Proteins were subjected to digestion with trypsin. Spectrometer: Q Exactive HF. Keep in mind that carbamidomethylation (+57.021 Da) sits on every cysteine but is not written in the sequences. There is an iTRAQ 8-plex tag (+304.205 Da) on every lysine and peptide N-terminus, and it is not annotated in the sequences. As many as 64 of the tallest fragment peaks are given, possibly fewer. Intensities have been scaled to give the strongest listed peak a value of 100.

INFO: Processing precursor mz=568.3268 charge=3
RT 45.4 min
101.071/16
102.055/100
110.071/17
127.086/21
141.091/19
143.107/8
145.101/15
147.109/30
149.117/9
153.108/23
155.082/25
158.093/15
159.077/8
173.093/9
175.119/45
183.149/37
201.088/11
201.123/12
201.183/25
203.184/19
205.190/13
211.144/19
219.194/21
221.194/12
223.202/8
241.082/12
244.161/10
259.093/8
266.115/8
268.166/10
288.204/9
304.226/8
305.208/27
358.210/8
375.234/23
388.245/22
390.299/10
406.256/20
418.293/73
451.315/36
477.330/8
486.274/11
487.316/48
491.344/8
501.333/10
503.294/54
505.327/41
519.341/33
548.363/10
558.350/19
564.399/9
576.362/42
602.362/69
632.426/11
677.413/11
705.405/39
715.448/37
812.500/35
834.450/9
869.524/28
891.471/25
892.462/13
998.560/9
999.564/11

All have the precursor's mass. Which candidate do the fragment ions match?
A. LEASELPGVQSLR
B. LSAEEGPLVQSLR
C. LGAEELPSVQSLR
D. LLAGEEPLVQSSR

Answer: B
b and y ions matched: 10 for A, 15 for B, 6 for C and 2 for D.

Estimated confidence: 0.99
Fragment matches:
* 175.119 = y1
* 288.204 = y2
* 375.234 = y3
* 503.294 = y4
* 602.362 = y5
* 715.448 = y6
* 812.500 = y7
* 869.524 = y8
* 998.560 = y9
* 418.293 = b1
* 505.327 = b2
* 576.362 = b3
* 705.405 = b4
* 834.450 = b5
* 891.471 = b6
* 158.093 = y1-17
* 358.210 = y3-17
* 486.274 = y4-17
* 487.316 = b2-18
* 558.350 = b3-18
* 390.299 = a1
* 477.330 = a2
* 548.363 = a3
* 677.413 = a4
* 127.086 = GP-28 internal
* 155.082 = GP internal
* 159.077 = SA internal
* 173.093 = AE-28 internal
* 183.149 = PL-28 internal
* 201.088 = AE internal
* 201.123 = SL internal
* 211.144 = PL internal
* 241.082 = EE-18 internal
* 259.093 = EE internal
* 268.166 = GPL internal
* 101.071 = Imm-Q
* 102.055 = Imm-E
* 999.564 = y9+i